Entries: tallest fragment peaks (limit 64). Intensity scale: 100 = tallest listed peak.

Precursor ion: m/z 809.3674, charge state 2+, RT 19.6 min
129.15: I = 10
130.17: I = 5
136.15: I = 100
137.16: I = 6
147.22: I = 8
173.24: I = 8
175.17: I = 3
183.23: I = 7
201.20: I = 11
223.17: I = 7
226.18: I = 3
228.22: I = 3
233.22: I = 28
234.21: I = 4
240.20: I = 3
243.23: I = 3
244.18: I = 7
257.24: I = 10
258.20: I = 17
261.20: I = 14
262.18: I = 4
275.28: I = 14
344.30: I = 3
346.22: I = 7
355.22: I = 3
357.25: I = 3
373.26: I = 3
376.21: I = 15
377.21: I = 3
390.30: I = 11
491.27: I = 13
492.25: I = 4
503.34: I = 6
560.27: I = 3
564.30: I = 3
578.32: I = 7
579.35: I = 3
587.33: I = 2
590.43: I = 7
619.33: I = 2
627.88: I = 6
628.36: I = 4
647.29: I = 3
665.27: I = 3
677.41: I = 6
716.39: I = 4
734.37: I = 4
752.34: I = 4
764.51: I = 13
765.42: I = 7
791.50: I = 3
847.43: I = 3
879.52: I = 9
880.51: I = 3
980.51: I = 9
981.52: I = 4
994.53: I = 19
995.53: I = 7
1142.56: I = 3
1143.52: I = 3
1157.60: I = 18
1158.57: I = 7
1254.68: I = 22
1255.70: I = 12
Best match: ISYPYDDSSSIDQK
Confidence in the match: high, 99%
Intensity explained: 64% | Bonds covered: 12 of 13 | Protein match: Apolipophorins (LOC408961, A0A7M7SQ18) | Protein positions: 955-968 | Protein's organism: Apis mellifera | Precursor neutral mass: 1616.720 Da | Residues whose order the peaks leave open: I1-S2
Assigned peaks: 129.15 y1-H2O; 136.15 Y immonium; 147.22 y1; 173.24 a2; 183.23 b2-H2O; 201.20 b2; 257.24 y2-H2O; 258.20 y2-NH3; 275.28 y2; 346.22 b3-H2O; 373.26 y3-NH3; 390.30 y3; 503.34 y4; 590.43 y5; 627.88 y11^2+; 677.41 y6; 764.51 y7; 765.42 y7 13C; 879.52 y8; 880.51 y8 13C; 994.53 y9; 995.53 y9 13C; 1157.60 y10; 1158.57 y10 13C; 1254.68 y11; 1255.70 y11 13C

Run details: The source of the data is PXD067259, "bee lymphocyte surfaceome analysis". organism=Apis mellifera. The sample: material: hemocytes; extract: cell-surface tryptic shaving peptides. Digestion of the proteins employed trypsin. MS instrument: Orbitrap Exploris 240 | fragmentation: HCD. Fragment m/z values are accurate only to about 0.5.